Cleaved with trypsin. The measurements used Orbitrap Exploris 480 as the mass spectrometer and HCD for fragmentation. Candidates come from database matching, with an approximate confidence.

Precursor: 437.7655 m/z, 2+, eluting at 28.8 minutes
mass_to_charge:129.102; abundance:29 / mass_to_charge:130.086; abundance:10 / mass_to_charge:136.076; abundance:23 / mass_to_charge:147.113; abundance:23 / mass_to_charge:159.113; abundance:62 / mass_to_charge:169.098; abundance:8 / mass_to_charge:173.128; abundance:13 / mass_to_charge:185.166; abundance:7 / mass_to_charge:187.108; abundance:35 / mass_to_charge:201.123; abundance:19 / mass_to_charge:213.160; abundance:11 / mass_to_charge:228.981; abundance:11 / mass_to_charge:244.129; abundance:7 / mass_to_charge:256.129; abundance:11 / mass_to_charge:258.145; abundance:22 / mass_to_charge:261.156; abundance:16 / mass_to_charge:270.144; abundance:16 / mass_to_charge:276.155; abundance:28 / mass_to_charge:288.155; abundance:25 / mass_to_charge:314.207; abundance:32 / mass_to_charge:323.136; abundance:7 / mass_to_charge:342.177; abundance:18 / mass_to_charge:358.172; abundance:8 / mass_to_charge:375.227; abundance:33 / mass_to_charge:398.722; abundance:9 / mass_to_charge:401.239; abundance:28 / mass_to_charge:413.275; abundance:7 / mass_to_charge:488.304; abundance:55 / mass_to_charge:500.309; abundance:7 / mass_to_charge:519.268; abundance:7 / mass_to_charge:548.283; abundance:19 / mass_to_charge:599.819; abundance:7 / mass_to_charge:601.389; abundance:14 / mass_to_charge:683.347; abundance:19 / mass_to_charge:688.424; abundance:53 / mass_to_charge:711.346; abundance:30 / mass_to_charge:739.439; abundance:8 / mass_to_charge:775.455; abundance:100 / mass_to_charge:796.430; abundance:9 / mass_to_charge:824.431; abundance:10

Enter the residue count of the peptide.
Residues: 8.

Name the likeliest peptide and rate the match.
1. VSSILVEK (confidence 99%)

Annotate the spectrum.
129.102 [y1-H2O] | 130.086 [y1-NH3] | 147.113 [y1] | 159.113 [a2] | 169.098 [b2-H2O] | 173.128 [int SI-CO] | 185.166 [int LV-CO] | 187.108 [b2] | 201.123 [int SI] | 213.160 [int LV] | 256.129 [b3-H2O] | 258.145 [y2-H2O] | 270.144 [int SSI-H2O] | 276.155 [y2] | 288.155 [int SSI] | 314.207 [int SIL] | 375.227 [y3] | 401.239 [int SSIL] | 413.275 [int SILV] | 488.304 [y4] | 500.309 [b5] | 601.389 [y5] | 688.424 [y6] | 775.455 [y7]